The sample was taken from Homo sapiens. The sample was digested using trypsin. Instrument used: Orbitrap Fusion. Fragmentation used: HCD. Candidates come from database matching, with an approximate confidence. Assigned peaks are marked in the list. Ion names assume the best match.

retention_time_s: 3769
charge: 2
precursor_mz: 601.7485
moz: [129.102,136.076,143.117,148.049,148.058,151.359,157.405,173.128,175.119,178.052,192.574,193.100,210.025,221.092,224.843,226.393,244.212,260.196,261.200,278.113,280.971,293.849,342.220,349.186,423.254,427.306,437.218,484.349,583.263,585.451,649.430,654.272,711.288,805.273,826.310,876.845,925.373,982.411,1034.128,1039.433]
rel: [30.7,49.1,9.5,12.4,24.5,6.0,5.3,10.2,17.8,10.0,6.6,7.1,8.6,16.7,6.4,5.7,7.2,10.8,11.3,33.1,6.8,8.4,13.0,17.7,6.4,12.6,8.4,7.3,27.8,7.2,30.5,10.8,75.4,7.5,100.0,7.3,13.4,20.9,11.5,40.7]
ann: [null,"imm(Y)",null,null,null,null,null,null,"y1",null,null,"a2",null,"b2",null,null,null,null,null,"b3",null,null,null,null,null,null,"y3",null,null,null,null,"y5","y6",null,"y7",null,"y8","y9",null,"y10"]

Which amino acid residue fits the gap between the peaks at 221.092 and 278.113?
The spacing comes out at 57.021. That corresponds to glycine (G), residue mass 57.021.

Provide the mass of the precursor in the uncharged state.
1201.482 Da, found by subtracting 1.00728 from the m/z and multiplying the difference by 2.

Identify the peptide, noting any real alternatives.
- YGGVDGGC[+57.0215]FDR 99%